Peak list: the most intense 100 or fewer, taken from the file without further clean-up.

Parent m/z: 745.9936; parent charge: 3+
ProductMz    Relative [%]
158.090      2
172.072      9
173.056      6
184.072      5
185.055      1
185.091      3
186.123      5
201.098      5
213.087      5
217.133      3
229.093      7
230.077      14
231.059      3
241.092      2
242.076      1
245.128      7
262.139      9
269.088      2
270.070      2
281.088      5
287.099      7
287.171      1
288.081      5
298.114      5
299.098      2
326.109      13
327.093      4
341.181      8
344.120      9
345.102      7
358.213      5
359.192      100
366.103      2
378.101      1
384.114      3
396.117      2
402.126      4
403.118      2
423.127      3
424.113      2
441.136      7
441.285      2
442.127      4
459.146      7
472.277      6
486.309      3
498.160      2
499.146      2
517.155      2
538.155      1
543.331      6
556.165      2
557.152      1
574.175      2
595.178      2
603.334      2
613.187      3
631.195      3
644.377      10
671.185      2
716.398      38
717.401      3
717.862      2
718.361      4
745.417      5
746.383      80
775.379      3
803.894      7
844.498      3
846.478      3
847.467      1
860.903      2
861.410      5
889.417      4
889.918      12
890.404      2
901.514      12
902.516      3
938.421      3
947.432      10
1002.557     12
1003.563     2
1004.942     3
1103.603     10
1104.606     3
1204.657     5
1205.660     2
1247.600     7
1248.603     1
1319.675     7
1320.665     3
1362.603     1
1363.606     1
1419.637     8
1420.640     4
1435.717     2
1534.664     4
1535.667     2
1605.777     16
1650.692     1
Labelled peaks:
- 262.139: y2 +DK
- 359.192: y3 +P
- 472.277: y4 +I
- 716.398: y6 +PF
- 844.498: y7 +K
- 901.514: y8 +G
- 1002.557: y9 +T
- 1103.603: y10 +T
- 1204.657: y11 +T
- 1319.675: y12 +D
- 717.862: y13^2 +D
- 1605.777: y15 +GN
- 860.903: y16^2 +D
- 889.417: y17^2 +G
- 172.072: b3 +GGG
- 229.093: b4 +G
- 344.120: b5 +D
- 459.146: b6 +D
- 631.195: b8 +GD
- 341.181: y3-H2O
- 938.421: y18-NH3^2
- 326.109: b5-H2O
- 441.136: b6-H2O
- 498.160: b7-H2O
- 613.187: b8-H2O
- 201.098: a4
- 173.056: internal GD
- 185.091: internal PD-CO
- 186.123: internal GK
- 213.087: internal PD
- 217.133: internal PF-CO
- 230.077: internal ND
- 231.059: internal DD
- 245.128: internal PF
- 287.099: internal DGN
- 287.171: internal TGK
- 288.081: internal GDD
- 345.102: internal NDD
- 358.213: internal PFI
- 402.126: internal DGND
- 486.309: internal KPFI
- 717.401: y6 iso1
- 902.516: y8 iso1
- 1003.563: y9 iso1
- 1104.606: y10 iso1
- 1205.660: y11 iso1
Leading candidate: GGGGDDGDGNDDTTTGKPFIPDK, 99%
Elemental formula: C91H138N26O40
Theoretical neutral mass: 2234.9564 Da
Precursor mass error: +1.2 ppm
Bond coverage: 17 of 22
Species: Sordaria macrospora
Observed mass: 2234.959 Da
Residues the ladder does not order: G9-N10, P18-F19, D22-K23

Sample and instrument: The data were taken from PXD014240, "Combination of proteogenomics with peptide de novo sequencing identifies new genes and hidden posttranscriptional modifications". The specimen is from Sordaria macrospora. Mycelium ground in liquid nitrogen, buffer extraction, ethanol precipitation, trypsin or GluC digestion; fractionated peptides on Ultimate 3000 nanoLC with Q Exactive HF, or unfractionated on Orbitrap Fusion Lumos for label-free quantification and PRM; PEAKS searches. Experimental condition: strain: R19027 (wild type); genotype: wild type; genome: PRJNA391581; material: mycelium; time: 7 days; medium: BMM liquid medium; method: trypsin digestion, pH 8. Protease: trypsin.